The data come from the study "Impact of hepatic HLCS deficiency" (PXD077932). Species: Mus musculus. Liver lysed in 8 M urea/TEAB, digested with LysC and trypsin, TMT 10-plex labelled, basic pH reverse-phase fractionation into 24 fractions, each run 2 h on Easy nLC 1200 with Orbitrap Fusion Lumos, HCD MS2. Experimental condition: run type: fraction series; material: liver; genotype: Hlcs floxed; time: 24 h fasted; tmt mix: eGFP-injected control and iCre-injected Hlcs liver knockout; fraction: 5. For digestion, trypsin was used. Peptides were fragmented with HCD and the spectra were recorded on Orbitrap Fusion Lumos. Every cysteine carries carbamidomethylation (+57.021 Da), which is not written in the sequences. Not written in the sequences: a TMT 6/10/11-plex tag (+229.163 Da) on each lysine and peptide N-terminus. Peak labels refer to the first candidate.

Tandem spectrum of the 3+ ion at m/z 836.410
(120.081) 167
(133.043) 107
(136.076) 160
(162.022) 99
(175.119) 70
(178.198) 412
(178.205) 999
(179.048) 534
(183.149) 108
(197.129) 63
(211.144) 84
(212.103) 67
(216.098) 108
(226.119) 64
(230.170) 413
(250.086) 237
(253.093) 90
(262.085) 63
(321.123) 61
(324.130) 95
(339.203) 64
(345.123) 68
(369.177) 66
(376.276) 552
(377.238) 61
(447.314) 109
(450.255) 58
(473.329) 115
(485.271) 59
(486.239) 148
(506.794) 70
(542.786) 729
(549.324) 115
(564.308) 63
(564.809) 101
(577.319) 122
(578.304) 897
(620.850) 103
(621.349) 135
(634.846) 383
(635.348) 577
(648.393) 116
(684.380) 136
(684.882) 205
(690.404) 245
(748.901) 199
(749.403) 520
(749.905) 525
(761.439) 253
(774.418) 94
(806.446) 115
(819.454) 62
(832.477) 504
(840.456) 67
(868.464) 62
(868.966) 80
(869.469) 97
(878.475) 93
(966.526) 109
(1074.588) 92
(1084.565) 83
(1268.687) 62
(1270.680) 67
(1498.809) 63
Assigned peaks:
m/z 120.081: imm(F)
m/z 133.043: imm(C(cam))
m/z 179.048: y1
m/z 216.098: internal SGA
m/z 230.170: intact tag
m/z 250.086: y2
m/z 321.123: y3
m/z 324.130: internal AHD
m/z 377.238: b1
m/z 485.271: b7++
m/z 542.786: b8++
m/z 549.324: a3
m/z 577.319: b3
m/z 578.304: b9++
m/z 634.846: b10++
m/z 635.348: b10++ 13C
m/z 684.380: b11++
m/z 684.882: b11++ 13C
m/z 690.404: b4
m/z 748.901: b12++
m/z 761.439: b5
m/z 832.477: b6
m/z 868.464: b15-H2O++
m/z 868.966: b15-H2O++ 13C
m/z 869.469: b15-H2O++ 13C2
m/z 1084.565: b8
m/z 1268.687: b10
Top hit: FEALAAHDALVELSGAM[Oxidation]NTAAC 99%
Mods: oxidation on M17
Elemental formula: C104[13C]4H172N27[15N]O36S2
Calculated mass: 2506.2035 Da
Cleavages seen: 14 of 21
Species: Mus musculus
Stretches of unproven order: E2-A3, L13-T19